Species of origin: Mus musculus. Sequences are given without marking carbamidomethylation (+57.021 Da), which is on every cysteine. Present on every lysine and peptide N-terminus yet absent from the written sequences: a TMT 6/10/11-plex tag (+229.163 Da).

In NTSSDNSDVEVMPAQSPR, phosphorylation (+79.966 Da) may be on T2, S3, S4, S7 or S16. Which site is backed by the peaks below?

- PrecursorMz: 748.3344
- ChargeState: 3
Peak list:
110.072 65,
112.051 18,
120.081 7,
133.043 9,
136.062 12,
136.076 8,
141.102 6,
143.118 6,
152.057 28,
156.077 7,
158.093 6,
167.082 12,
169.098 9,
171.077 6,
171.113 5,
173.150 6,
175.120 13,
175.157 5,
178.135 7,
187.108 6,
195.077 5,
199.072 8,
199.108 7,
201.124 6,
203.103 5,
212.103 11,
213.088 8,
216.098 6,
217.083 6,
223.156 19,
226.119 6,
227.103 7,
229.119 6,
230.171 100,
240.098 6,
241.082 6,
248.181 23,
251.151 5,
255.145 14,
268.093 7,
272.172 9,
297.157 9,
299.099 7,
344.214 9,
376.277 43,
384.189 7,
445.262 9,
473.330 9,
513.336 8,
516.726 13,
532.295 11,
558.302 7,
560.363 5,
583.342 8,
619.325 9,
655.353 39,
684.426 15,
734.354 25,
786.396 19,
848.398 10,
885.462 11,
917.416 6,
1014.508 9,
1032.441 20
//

The modified site is S7, giving NTSSDNS(ph)DVEVMPAQSPR. A modification at S7 accounts for b4 at 619.325, b5 at 734.354 and b6 at 848.398, whereas one at S4 does not. Ion evidence (b3 at 532.295, b5 at 734.354 and b6 at 848.398) fits S7, not S3. The assignment to S7 agrees with b3 at 532.295, b5 at 734.354 and b6 at 848.398, while the assignment to T2 does not.

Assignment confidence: 99%
Fragment ions:
y1-17	158.093
y1	175.120
whole tag	230.171
y2-17	255.145
y2	272.172
int PAQ	297.157
b1	344.214
int PAQS	384.189
b2	445.262
b3	532.295
y5	558.302
b4	619.325
y6	655.353
b5	734.354
y7	786.396
b6	848.398
y8	885.462
b7-98	917.416
y9	1014.508
b8-98	1032.441